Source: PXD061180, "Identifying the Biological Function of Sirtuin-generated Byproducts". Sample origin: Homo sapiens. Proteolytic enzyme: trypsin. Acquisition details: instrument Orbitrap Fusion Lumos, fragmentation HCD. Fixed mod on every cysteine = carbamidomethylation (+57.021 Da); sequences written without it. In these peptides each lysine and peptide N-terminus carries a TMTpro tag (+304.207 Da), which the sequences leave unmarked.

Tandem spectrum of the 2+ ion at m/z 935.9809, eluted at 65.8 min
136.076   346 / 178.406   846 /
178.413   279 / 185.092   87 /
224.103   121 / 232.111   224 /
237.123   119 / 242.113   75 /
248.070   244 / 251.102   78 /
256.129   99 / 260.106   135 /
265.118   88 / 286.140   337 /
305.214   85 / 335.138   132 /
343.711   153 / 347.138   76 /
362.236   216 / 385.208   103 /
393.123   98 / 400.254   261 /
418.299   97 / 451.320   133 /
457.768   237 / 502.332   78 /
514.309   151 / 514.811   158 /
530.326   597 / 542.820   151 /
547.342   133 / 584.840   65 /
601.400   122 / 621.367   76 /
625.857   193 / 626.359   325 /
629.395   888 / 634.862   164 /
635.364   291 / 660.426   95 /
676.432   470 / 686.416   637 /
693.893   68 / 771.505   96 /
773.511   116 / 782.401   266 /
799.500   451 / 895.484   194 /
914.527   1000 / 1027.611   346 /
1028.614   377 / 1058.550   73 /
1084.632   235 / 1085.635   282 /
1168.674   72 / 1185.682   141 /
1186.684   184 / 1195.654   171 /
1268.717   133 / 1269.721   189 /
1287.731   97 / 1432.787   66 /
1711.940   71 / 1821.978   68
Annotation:
y3: 335.138
b1: 362.236
b3: 530.326
b4: 629.395
b5: 686.416
b6: 799.500
b7: 914.527
b8: 1027.611
b9: 1084.632
b10: 1185.682
b11-H2O: 1268.717
a3: 502.332
a4: 601.400
a6: 771.505
internal-GID: 286.140
internal-SCV: 347.138
internal-VGID: 385.208
immonium Y: 136.076
cleaved tag: 305.214
b8 iso1: 1028.614
b9 iso1: 1085.635
b10 iso1: 1186.684
b11-H2O iso1: 1269.721
Likeliest peptide: GPAVGIDLGTTYSCVG
P(correct): 99%
Modified residues: only the fixed ones | Molecular formula: C75[13C]7H132N18[15N]2O27S | Theoretical neutral mass: 1869.9467 Da | Precursor mass error: +0.3 ppm | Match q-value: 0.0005 | Precursor neutral mass: 1869.947 Da | Termini: one end was not made by the enzyme